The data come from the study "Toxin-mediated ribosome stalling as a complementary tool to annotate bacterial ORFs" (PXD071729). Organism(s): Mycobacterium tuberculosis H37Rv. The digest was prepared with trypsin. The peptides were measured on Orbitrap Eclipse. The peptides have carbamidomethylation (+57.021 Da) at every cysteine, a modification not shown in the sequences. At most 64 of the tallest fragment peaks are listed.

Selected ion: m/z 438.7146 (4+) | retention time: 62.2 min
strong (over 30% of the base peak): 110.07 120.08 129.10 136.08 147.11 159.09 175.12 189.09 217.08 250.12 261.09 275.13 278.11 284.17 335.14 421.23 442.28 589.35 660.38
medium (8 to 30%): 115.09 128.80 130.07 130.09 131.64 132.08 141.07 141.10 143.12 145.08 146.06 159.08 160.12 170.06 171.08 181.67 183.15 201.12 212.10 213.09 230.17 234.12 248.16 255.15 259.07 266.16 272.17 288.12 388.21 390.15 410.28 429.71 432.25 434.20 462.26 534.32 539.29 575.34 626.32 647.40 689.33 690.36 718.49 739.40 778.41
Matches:
1) NYGVPDNETDLLHHK | very high
Mods: none; Formula: C76H114N22O26; Monoisotopic mass: 1750.8275 Da; Cleavages seen: 9 of 14; Protein: Uncharacterized protein Rv2082 (Rv2082, Q10690); Observed mass: 1750.829 Da; Order not fixed by the main ion series: N1-Y2, P5-E8, T9-D10
Ions assigned: b3 335.14, b2 278.11, imm H 110.07, imm Y 136.08, y1-H2O 129.10, a2 250.12, y3 421.23, y2 284.17, y1 147.11, b2-NH3 261.09, y4 534.32, y2-H2O 266.16, y1-NH3 130.09, b4 434.20, y5 647.40, y7++ 432.25, internal-LHH 388.21